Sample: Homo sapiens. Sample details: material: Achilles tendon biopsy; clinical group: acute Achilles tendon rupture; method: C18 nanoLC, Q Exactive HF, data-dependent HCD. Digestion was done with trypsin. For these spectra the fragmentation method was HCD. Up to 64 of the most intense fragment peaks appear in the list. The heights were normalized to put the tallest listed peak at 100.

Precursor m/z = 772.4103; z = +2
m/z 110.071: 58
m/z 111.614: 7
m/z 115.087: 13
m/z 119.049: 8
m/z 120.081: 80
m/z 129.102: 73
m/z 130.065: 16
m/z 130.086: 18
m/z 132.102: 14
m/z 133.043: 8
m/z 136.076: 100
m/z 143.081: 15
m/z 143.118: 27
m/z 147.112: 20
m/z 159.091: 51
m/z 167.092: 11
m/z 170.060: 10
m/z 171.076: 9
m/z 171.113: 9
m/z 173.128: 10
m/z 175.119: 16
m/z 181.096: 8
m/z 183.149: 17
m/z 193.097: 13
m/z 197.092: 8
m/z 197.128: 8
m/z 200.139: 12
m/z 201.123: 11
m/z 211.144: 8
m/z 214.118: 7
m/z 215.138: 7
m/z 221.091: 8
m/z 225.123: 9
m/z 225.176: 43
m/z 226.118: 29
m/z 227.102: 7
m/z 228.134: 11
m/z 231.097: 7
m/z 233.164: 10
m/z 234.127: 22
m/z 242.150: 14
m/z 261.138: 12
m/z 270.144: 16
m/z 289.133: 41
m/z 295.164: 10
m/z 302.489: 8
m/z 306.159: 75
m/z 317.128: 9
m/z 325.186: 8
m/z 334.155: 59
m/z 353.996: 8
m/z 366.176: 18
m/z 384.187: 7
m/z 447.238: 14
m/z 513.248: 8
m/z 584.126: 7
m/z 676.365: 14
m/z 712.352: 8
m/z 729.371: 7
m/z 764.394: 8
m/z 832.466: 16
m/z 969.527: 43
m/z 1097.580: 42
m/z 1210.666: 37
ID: WFLQHRPQVGYI
Match probability: 99%
Mods: none
Formula: C75H106N20O16
Precursor error: -2.3 ppm
Share of listed intensity explained: 55%
Backbone bonds with an ion: 7 of 11
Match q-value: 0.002
Neutral mass: 1542.806 Da
Peak identities:
- immonium H, 110.07
- immonium F, 120.08
- y1, 132.10
- immonium Y, 136.08
- immonium W, 159.09
- internal-GY-CO, 193.10
- internal-QV-CO, 200.14
- internal-GY, 221.09
- internal-PQ, 226.12
- internal-QV, 228.13
- internal-LQ, 242.15
- y2, 295.16
- a2, 306.16
- internal-PQV, 325.19
- b2, 334.16
- b3, 447.24
- y6, 676.37
- b5, 712.35
- y7, 832.47
- y8, 969.53
- y9, 1097.58
- y10, 1210.67